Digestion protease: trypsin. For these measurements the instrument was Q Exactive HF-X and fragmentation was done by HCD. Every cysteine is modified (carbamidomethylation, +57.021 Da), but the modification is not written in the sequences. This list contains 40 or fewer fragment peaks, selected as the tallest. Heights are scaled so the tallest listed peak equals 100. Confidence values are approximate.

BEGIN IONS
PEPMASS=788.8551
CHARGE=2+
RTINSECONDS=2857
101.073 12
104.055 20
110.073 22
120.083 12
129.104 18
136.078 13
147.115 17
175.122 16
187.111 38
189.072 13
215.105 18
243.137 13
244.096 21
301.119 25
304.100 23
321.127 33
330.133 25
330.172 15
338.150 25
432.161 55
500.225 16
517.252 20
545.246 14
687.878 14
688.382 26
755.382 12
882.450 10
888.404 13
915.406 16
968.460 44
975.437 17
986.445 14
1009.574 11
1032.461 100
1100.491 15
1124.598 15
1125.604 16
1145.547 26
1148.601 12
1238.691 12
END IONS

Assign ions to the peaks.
[(1032.461, "y9"), (432.161, "b4"), (968.460, "y9-CH4SO"), (1145.547, "y10"), (301.119, "int GDQ"), (304.100, "b3"), (104.055, "imm. M"), (517.252, "a5"), (129.104, "y1-H2O"), (975.437, "y8"), (147.115, "y1"), (545.246, "b5"), (888.404, "y7"), (189.072, "b2"), (120.083, "imm. F"), (101.073, "imm. Q")]

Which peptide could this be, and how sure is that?
MGDQIGSFM[Oxidation]NDAFK [0.99]
Apparently also in the isolation window: DVDFNACFTSTSGR (2+, m/z 788.85): y1 175.122, b2 215.105, b3 330.133, y7 755.382, y8 915.406, y9 986.445, y10 1100.491